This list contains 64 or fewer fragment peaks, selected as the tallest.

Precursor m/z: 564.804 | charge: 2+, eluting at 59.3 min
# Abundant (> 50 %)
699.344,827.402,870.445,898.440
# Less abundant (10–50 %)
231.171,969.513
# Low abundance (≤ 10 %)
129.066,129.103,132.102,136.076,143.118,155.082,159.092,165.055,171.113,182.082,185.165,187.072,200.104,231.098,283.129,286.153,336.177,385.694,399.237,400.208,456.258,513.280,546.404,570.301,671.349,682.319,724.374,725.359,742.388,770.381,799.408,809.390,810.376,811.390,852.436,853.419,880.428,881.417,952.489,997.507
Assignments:
mz,ion
870.445,a10
898.440,b10
827.402,b9
699.344,b7
969.513,a11
231.171,y2
997.507,b11
385.694,b8(2+)
132.102,y1
799.408,a9
742.388,a8
570.301,b6
671.349,a7
770.381,b8
810.376,b9-NH3
143.118,IG-CO internal
809.390,b9-H2O
881.417,b10-NH3
513.280,b5
129.066,AG internal
399.237,b3
456.258,b4
880.428,b10-H2O
682.319,b7-NH3
187.072,GE internal
286.153,b2
171.113,IG internal
200.104,AGA internal
Candidate peptides:
1) REIGGGEAGAVI [0.99]
Calculated monoisotopic mass: 1127.5935 Da | Cleavages seen: 10 of 11 | From protein: Induced myeloid leukemia cell differentiation protein Mcl-1 (MCL1, Q07820) | Location: 46-57 | Stretches of unproven order: R1-E2

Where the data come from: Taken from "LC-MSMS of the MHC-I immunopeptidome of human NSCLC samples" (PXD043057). Sample source (organism): Homo sapiens. Sample conditions: material: lung tumor tissue; clinical group: non-small cell lung carcinoma; extract: MHC class I immunoprecipitation (W6/32), eluted peptides. The peptides went into the measurement without being digested by a protease. Run on orbitrap.